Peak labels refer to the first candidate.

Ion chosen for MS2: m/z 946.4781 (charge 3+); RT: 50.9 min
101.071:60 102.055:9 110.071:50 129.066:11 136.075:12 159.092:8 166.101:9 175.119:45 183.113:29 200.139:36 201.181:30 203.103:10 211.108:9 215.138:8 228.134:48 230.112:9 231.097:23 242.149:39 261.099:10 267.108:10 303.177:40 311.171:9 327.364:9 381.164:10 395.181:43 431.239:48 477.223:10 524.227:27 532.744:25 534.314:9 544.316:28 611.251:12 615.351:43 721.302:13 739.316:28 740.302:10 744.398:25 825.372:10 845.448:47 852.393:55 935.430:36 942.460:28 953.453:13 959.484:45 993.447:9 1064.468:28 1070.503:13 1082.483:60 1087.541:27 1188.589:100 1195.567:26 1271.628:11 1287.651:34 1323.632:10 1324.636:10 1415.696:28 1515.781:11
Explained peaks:
1188.589  y11
1082.483  b9
101.071  immonium Q
852.393  b7
110.071  immonium H
228.134  internal-QV
431.239  y4
845.448  y8
175.119  y1
959.484  y9
615.351  y6
395.181  b3
303.177  y3
242.149  internal-QI
935.430  b8-H2O
200.139  internal-QV-CO
1287.651  y12
544.316  y5
1415.696  y13
942.460  y9-NH3
1064.468  b9-H2O
739.316  b6
524.227  b4
1087.541  y10
1195.567  b10
744.398  y7
532.744  b9-H2O++
231.097  internal-TE
953.453  b8
1070.503  y10-NH3
721.302  b6-H2O
611.251  b5
129.066  internal-GA
203.103  internal-TE-CO
477.223  b8++
1324.636  b11 13C
1323.632  b11
267.108  internal-HE
102.055  immonium E
230.112  internal-TQ
215.138  internal-IT
159.092  immonium W
Best match: AWHESQITEIQVQVTQNTEALQGAR (secure)
PTMs: none | Calculated monoisotopic mass: 2836.4104 Da | Mass error: +0.7 ppm | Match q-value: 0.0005 | Species: Ctenopharyngodon idella

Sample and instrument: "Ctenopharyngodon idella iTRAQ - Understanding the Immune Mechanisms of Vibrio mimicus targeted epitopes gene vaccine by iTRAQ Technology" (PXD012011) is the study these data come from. Species: Ctenopharyngodon idella. Digest: trypsin. Which instrument? Q Exactive.